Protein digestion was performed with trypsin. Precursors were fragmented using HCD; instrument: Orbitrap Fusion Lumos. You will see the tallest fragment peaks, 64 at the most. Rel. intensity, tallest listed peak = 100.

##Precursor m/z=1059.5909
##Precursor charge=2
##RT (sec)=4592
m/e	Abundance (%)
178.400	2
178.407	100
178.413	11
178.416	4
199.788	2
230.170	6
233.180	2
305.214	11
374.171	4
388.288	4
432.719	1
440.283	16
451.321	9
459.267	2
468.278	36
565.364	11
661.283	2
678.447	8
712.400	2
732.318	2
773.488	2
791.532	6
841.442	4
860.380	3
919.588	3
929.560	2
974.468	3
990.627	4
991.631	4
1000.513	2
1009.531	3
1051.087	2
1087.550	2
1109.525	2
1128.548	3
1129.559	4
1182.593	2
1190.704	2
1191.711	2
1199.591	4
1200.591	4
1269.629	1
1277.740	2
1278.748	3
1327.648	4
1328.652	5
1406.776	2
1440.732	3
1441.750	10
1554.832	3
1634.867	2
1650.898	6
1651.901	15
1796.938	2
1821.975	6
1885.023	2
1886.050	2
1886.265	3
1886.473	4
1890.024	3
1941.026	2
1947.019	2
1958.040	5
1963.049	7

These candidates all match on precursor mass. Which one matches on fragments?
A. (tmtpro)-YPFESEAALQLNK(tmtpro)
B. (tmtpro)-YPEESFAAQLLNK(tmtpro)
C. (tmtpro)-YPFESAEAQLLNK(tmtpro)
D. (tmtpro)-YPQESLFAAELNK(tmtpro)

Option: C; peptide: (tmtpro)-YPFESAEAQLLNK(tmtpro).

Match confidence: 0.99
Ion assignments:
468.278	b1
440.283	a1
565.364	y2
305.214	cleaved tag
451.321	y1
678.447	y3
1650.898	y12
791.532	y4
1328.652	b9 M+1
841.442	b4
1200.591	b8 M+1
991.631	y6 M+1
1327.648	b9
1129.559	b7 M+1
374.171	internal PFE
990.627	y6
1199.591	b8
1128.548	b7
1278.748	y9 M+1
1440.732	b10
919.588	y5
1277.740	y9
1051.087	parent-NH3++
1191.711	y8 M+1
1406.776	y10
661.283	internal PFESAE
1190.704	y8
712.400	b3